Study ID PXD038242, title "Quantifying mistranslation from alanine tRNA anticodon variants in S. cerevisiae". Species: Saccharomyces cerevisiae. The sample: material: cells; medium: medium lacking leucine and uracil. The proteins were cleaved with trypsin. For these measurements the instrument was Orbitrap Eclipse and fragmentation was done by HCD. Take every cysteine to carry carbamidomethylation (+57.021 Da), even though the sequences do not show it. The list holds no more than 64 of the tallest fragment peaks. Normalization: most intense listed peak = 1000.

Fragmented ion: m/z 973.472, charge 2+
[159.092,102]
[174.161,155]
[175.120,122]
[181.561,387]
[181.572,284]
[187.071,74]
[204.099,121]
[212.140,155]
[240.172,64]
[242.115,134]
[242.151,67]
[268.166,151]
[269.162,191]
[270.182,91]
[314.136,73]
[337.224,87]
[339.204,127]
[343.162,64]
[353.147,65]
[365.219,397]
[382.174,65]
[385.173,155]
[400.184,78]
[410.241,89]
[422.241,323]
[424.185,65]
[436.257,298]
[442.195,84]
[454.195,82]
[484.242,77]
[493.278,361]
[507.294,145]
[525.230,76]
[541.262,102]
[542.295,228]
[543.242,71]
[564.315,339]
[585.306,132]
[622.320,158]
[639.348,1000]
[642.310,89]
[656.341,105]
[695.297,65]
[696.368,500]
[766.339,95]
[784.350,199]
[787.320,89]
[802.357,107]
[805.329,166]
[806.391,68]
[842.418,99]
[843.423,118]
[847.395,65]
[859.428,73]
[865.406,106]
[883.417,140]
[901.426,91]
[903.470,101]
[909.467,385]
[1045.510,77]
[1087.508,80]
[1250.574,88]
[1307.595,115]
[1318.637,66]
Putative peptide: STATGPSEAVWYGPPK(ac)AAN - 90%
Molecular formula: C87H128N22O29
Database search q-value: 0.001
Order taken from the database: S1-A9, P15-A17, A18-N19
Peak annotations: y6 = 639.348, y7 = 696.368, internal-PPK(ac) = 365.219, internal-GPPK(ac) = 422.241, internal-PPK(ac)A = 436.257, y5 = 542.295, b9-H2O = 784.350, y6-NH3 = 622.320, internal-PSEA = 385.173, internal-PPK(ac)AA = 507.294, b10-H2O = 883.417, b3-H2O = 242.115, internal-PK(ac)A = 339.204, y2 = 204.099, b13 = 1307.595, b9 = 802.357, immonium W = 159.092, b10 = 901.426, internal-PK(ac)AA = 410.241, b12 = 1250.574, b11 = 1087.508, b5-H2O = 400.184, internal-PSEAV = 484.242, y9 = 1045.510, y2-NH3 = 187.071, y8 = 859.428, internal-PSE = 314.136, b4-H2O = 343.162